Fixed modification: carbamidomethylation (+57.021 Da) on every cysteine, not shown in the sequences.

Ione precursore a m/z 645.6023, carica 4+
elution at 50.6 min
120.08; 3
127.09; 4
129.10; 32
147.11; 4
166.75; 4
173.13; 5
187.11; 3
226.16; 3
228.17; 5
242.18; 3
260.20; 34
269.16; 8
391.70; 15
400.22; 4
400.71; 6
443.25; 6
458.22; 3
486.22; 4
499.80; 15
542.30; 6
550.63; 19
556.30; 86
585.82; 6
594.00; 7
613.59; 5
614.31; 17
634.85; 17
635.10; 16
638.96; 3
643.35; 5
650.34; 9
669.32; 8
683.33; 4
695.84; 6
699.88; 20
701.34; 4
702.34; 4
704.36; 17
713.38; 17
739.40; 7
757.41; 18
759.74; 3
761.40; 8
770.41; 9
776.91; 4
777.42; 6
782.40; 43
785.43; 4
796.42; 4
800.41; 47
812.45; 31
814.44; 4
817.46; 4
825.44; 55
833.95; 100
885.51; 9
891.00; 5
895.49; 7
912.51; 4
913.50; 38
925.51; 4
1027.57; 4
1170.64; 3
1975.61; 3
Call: VKGDVDVSLPK(+43.01)VEGDLKGPEVDIK
Match probability: 99%
Other contenders: nothing close
Formula: C113H191N29O39 | Precursor mass error: -2.1 ppm | Explained intensity: 75% | Protein match: Neuroblast differentiation-associated protein AHNAK (AHNAK, Q09666) | Measured neutral mass: 2578.380 Da
Fragment assignments:
* 147.11 = y1
* 260.20 = y2
* 757.41 = y7
* 885.51 = y8
* 443.25 = y8²⁺
* 499.80 = y9²⁺
* 1170.64 = y11
* 585.82 = y11²⁺
* 650.34 = y12²⁺
* 699.88 = y13²⁺
* 785.43 = y14²⁺
* 833.95 = y15²⁺
* 556.30 = y15³⁺
* 594.00 = y16³⁺
* 228.17 = b2
* 400.22 = b4
* 614.31 = b6
* 713.38 = b7
* 800.41 = b8
* 400.71 = b8²⁺
* 913.50 = b9
* 129.10 = y1-H2O
* 242.18 = y2-H2O
* 739.40 = y7-H2O
* 776.91 = y14-NH3²⁺
* 825.44 = y15-NH3²⁺
* 782.40 = b8-H2O
* 391.70 = b8-H2O²⁺
* 895.49 = b9-H2O
* 187.11 = int. VS
* 269.16 = int. PK(+43.01)
* 669.32 = int. PK(+43.01)VEGD
* 777.42 = y14-NH3²⁺+i

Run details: Origin (species): Homo sapiens. Cleaved with trypsin. Fragmentation was done with HCD.